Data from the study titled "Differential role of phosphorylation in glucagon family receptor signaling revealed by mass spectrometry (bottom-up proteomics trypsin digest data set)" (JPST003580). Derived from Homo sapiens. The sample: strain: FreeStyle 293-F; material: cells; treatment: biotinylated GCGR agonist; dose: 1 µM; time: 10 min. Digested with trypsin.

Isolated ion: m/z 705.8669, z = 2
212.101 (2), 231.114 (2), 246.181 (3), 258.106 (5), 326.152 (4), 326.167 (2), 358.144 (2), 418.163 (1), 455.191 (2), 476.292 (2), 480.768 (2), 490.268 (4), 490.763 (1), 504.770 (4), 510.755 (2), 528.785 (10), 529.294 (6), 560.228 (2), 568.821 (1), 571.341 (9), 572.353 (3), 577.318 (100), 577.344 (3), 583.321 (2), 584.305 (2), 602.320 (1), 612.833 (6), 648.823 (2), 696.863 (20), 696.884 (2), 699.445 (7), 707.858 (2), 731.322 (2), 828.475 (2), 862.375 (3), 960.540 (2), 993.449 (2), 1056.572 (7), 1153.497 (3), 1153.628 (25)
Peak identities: 246.181 y2 +VK, 571.341 y5 +PEV, 699.445 y6 +K, 828.475 y7 +E, 1056.572 y9 +PM, 528.785 y9(2+), 1153.628 y10 +P, 577.318 y10(2+), 612.833 y11(2+) +A, 258.106 b2 +[Carbamidomethyl]-EA, 696.863 precursor-18(2+), 326.152 internal PPM, 326.167 internal PEV, 358.144 internal PME, 455.191 internal PPME
Possible peptides: {"[Carbamidomethyl]-EAPPMEKPEVVK": "85%"}
Molecular formula: C62H103N15O20S
Calculated mass: 1409.7225 Da
Precursor mass error: -2.3 ppm
Protein's organism: Homo sapiens
Measured neutral mass: 1409.719 Da